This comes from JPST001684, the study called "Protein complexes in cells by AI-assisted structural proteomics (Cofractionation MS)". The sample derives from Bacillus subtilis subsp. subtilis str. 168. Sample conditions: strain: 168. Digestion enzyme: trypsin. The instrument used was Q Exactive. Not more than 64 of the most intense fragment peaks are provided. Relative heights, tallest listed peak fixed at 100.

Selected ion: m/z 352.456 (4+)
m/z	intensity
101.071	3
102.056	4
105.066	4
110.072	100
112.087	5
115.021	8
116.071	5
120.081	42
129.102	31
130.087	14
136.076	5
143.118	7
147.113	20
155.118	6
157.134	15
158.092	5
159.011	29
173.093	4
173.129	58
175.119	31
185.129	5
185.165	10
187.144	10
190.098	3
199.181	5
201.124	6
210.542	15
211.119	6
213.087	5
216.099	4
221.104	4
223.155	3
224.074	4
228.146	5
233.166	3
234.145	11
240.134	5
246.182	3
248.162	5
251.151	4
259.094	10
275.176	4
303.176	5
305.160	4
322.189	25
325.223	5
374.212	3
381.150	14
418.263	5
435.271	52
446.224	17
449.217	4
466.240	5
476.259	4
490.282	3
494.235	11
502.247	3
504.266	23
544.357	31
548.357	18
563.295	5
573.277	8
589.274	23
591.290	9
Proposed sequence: KAGIHSQHLLFR
ID confidence: fairly confident, 90%
Alternatives: -
PTMs: none | Elemental formula: C64H103N21O15 | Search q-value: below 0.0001 | Organism: Bacillus subtilis | Precursor neutral mass: 1405.795 Da | Order taken from the database: K1-H8
Marked peaks:
101.071	imm Q
110.072	imm H
112.087	imm R-NH3
120.081	b3-H2O 2+
158.092	y1-NH3
175.119	y1
240.134	b3-NH3
305.160	y2-NH3
322.189	y2
435.271	y3
466.240	int IHSQ
490.282	b5-NH3
548.357	y4